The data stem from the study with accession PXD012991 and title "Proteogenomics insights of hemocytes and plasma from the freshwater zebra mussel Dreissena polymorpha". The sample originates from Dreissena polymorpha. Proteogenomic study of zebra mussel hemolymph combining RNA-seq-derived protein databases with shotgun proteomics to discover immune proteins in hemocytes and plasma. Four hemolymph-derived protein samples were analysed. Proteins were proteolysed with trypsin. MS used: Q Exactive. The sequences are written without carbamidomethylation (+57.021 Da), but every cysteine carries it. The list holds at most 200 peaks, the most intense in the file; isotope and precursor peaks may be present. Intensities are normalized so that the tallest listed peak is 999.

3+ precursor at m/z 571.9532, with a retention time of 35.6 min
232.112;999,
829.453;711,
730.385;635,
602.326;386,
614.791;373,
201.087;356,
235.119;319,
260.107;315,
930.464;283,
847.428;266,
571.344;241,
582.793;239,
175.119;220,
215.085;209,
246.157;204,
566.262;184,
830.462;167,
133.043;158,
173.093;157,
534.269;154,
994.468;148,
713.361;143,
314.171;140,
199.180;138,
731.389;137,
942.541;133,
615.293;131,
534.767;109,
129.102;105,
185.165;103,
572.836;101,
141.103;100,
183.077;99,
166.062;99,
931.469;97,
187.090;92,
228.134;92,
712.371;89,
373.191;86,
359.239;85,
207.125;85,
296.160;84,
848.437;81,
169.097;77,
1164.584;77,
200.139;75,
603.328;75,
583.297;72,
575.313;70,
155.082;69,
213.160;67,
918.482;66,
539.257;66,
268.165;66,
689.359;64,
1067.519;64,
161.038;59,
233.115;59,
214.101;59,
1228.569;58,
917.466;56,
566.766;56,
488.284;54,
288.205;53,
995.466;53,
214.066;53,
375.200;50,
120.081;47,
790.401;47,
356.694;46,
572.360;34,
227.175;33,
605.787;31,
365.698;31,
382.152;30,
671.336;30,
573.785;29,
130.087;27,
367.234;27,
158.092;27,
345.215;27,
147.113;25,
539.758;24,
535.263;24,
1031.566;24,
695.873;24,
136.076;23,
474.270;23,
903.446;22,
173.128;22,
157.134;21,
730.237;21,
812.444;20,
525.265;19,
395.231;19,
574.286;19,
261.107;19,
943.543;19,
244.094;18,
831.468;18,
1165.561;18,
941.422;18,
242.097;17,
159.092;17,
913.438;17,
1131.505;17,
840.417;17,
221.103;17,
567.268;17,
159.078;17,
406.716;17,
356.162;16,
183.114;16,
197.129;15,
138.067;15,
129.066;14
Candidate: CVILPHM(+15.99)GTNTVEAR
How sure: firm, 99%
Runners-up: none found
Modifications: oxidation on M7
Elemental formula: C71H120N22O23S2
Share of listed intensity explained: 42%
Cleavages seen: 13 of 14
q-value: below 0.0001
Ions assigned: a(1)+ (133.043), y(1)-NH3+ (158.092), y(1)+ (175.119), a(2)+ (232.112), a(2)+ isotope (233.115), b(2)-H2O+ (242.097), y(2)+ (246.157), b(2)+ (260.107), b(3)+ (373.191), y(3)+ (375.200), PHM(+15.99) internal (382.152), y(4)+ (474.270), y(10)-CH4SO++ (534.269), y(10)-CH4SO++ isotope (534.767), y(10)++ (566.262), y(10)++ isotope (566.766), y(10)++ 2nd isotope (567.268), y(5)+ (575.313), y(11)-CH4SO++ (582.793), y(11)-CH4SO++ isotope (583.297), y(11)-H2O++ (605.787), y(11)++ (614.791), y(11)++ isotope (615.293), y(12)++ (671.336), y(6)+ (689.359), y(7)+ (790.401), y(8)+ (847.428), y(8)+ isotope (848.437), y(9)-CH4SO+ (930.464), y(9)-CH4SO+ isotope (931.469), y(9)+ (994.468), y(9)+ isotope (995.466), y(10)-CH4SO+ (1067.519), y(10)+ (1131.505), y(11)-CH4SO+ (1164.584), y(11)+ (1228.569)